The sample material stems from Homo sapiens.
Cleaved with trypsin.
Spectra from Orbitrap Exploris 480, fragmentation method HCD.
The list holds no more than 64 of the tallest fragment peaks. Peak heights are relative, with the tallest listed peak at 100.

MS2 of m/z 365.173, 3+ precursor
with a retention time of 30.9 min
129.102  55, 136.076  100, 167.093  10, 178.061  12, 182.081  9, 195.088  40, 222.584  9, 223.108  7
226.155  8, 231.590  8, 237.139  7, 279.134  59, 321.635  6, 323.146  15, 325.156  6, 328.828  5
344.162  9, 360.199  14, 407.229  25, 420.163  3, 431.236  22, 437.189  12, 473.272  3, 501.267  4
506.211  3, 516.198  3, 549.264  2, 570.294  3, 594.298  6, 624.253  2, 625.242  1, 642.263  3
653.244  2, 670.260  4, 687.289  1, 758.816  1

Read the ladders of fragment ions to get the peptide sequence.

Converting the precursor at m/z 365.173 (3+) to neutral mass gives 1092.497 Da.

Here is the y series, read from the C-terminus and starting from water plus a proton (19.018):
y1 182.081: +163.063 = Y
y2 279.134: +97.053 = P
y3 407.229: +128.095 = K
y4 570.294: +163.065 = Y
Delta mass, final y ion to intact peptide (MH+): 523.21 = residues not identified by this step

b ladder, starting at 1.007 for a proton, read from the N-terminus:
b2 195.088: +194.081 = possibly G + H (order not shown)
b3 323.146: +128.058 = Q
b4 437.189: +114.043 = N
b6 687.289: +250.100 = possibly S + Y (order not shown)
From the last b ion up to MH+ less water: 388.20 = residues not identified by this step

Across the two ladders, b 437.189 to the complement of y 570.294: 87.03 = S

From these steps alone: [gap 194.081]QNSYKPY.

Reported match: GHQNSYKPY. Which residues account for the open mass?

- GH: calculated 194.080, observed 194.081
Peptide mass: 1092.499 Da (calculated).

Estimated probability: 0.99
What each peak is:
- 182.081: y1
- 279.134: y2
- 407.229: y3
- 570.294: y4
- 195.088: b2
- 323.146: b3
- 437.189: b4
- 687.289: b6
- 420.163: b4-NH3
- 506.211: b5-H2O
- 670.260: b6-NH3
- 167.093: a2
- 226.155: internal KP
- 136.076: imm(Y)